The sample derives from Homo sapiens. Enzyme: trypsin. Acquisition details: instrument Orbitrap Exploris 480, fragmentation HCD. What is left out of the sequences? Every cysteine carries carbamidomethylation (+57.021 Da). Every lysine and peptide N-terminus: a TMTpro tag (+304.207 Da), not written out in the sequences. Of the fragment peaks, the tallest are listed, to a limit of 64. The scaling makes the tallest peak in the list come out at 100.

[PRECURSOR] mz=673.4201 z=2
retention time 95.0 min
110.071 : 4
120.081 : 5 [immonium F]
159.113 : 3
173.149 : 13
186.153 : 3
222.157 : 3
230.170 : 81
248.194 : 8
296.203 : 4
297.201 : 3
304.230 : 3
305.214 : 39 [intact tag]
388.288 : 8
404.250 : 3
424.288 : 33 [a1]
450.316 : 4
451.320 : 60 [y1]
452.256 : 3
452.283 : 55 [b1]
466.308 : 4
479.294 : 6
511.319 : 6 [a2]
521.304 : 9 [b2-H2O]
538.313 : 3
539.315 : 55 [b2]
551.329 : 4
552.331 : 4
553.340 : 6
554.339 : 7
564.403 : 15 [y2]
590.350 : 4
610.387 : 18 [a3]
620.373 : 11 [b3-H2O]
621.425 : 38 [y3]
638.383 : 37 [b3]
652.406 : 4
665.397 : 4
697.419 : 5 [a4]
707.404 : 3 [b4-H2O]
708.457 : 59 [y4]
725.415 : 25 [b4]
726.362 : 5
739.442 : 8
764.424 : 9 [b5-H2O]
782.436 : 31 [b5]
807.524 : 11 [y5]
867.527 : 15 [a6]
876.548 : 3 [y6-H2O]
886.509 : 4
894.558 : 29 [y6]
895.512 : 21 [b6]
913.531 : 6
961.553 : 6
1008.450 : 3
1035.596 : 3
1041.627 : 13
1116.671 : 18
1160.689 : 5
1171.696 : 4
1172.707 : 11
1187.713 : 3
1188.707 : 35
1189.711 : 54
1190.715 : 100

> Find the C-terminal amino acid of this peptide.
Lysine, K.

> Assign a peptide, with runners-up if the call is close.
1. FSVSGLK	99%

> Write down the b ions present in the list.
b1, b2, b3, b4, b5 and b6.

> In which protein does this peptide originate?
Ganglioside-induced differentiation-associated protein 2 (GDAP2, Q9NXN4), residues 443 to 449 (shared; other genes: 1).

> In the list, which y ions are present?
y1, y2, y3, y4, y5 and y6.